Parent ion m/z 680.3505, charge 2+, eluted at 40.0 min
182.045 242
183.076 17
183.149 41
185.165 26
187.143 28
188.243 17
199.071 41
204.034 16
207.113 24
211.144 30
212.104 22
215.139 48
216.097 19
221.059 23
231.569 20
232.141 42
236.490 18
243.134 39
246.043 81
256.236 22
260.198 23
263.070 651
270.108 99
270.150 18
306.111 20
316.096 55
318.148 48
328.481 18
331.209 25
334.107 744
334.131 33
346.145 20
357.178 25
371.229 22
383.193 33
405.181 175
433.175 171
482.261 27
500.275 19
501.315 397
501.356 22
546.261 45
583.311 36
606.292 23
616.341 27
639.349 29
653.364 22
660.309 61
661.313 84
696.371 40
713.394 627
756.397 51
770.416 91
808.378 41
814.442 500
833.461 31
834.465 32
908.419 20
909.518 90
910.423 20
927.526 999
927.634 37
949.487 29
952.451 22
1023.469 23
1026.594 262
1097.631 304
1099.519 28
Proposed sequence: DM(+15.99)AVLTPDGLVGR (firm)
Elemental formula: C57H98N16O20S; Precursor error: +0.0 ppm; Intensity explained: 79%; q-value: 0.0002; Taxon: Chlorobaculum tepidum; Precursor neutral mass: 1358.686 Da
Peaks accounted for: {"internal LT-CO": 187.143, "b2-CH4SO": 199.071, "internal LT": 215.139, "y2": 232.141, "b2": 263.070, "b3-CH4SO": 270.108, "a3": 306.111, "b3-H2O": 316.096, "internal M(+15.99)AV": 318.148, "y3": 331.209, "b3": 334.107, "internal PDGL": 383.193, "a4": 405.181, "b4": 433.175, "b5-CH4SO": 482.261, "y5": 501.315, "b5": 546.261, "b6-CH4SO": 583.311, "y6": 616.341, "y7-NH3": 696.371, "y7": 713.394, "y8": 814.442, "y9-H2O": 909.518, "y9": 927.526, "y10": 1026.594, "y11": 1097.631}

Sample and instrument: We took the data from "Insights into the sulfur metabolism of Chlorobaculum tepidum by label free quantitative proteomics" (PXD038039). The sample was sourced from Chlorobaculum tepidum TLS. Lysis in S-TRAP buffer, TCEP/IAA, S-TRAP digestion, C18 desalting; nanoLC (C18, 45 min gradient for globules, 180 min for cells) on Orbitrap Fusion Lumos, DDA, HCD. Proteins were digested with trypsin. Fragment ions were generated by HCD.